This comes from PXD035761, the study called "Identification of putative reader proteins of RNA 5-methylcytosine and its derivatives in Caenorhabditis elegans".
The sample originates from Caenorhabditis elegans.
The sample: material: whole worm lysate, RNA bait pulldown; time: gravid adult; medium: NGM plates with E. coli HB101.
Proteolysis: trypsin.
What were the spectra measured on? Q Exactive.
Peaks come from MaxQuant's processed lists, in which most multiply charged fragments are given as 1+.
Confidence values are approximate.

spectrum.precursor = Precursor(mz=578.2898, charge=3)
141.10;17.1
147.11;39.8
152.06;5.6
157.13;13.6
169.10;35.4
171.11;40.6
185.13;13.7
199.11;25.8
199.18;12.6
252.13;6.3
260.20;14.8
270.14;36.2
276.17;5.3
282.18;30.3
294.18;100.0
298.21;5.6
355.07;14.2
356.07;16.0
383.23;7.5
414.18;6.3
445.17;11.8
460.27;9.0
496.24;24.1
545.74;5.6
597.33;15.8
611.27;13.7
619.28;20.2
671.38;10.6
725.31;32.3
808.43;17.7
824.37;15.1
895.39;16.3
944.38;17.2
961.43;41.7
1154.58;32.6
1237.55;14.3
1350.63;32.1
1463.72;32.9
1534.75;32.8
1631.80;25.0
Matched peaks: y1 147.11, y2 294.18, y4 496.24, y5 611.27, y6 725.31, y8 961.43, y9(2+) 545.74, y10 1237.55, y10(2+) 619.28, y11 1350.63, y12 1463.72, y13 1534.75, y14 1631.80, b2 199.11, b3 270.14, b4 383.23, y2-H2O 276.17, b3-H2O 252.13, a2 171.11, internal PA-CO 141.10, internal AL-CO 157.13, internal PA 169.10, internal AL 185.13, internal PAL 282.18, internal ALI 298.21, internal FEH 414.18
Best hit: TPALIFEHVNN[Deamidated]SDFK (98%)
Mods: deamidation on N11; Calculated monoisotopic mass: 1731.8468 Da; Taxon: Caenorhabditis elegans; Precursor neutral mass: 1731.848 Da; Order taken from the database: H8-V9, S12-D13